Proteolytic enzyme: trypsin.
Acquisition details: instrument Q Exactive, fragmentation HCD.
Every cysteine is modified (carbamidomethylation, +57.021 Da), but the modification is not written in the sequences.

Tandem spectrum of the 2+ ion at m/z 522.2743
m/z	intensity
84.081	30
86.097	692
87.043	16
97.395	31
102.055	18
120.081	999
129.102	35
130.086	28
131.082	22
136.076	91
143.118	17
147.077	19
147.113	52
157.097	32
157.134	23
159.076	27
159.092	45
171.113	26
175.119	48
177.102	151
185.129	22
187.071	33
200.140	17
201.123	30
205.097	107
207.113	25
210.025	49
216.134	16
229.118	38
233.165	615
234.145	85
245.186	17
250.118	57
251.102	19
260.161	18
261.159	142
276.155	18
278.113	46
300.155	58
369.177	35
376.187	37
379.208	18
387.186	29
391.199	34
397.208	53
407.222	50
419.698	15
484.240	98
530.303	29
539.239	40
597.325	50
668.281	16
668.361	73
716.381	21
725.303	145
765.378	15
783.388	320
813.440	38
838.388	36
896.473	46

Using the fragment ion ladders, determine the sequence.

At charge 2+, a precursor m/z of 522.2743 gives a neutral mass of 1042.534 Da.

For the y series, read from the C-terminus and start from water plus a proton (19.018):
y1 147.113: +128.095 = K
y2 234.145: +87.032 = S
y3 397.208: +163.063 = Y
y4 484.240: +87.032 = S
y5 597.325: +113.085 = L/I
y6 668.361: +71.036 = A
y7 783.388: +115.027 = D
y8 896.473: +113.085 = L/I
Gap between the last y ion and the whole peptide (MH+): 147.07 = F

b-ion series, N-terminus onward, starting at 1.007 (a proton):
b2 261.159: +260.152 = a gap, perhaps F + L/I
b3 376.187: +115.028 = D

FLDALSYSK matches; calculated mass 1042.534 Da. The ladders do not distinguish L from I.

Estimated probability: 99%
Explained peaks:
immonium K-NH3	84.08
immonium L/I	86.10
immonium F	120.08
y(1)-H2O	129.10
y(1)-NH3	130.09
immonium Y	136.08
y(1)	147.11
int(AL-CO)	157.13
int(DA-CO)	159.08
int(AL)	185.13
int(DA)	187.07
int(LS)	201.12
y(2)-H2O	216.13
int(LD)	229.12
a(2)	233.17
y(2)	234.15
int(SY)	251.10
b(2)	261.16
int(LDA)	300.16
b(3)	376.19
int(DALS)	387.19
y(3)	397.21
y(4)	484.24
y(5)	597.33
y(6)	668.36
y(7)-H2O	765.38
y(7)	783.39
y(8)	896.47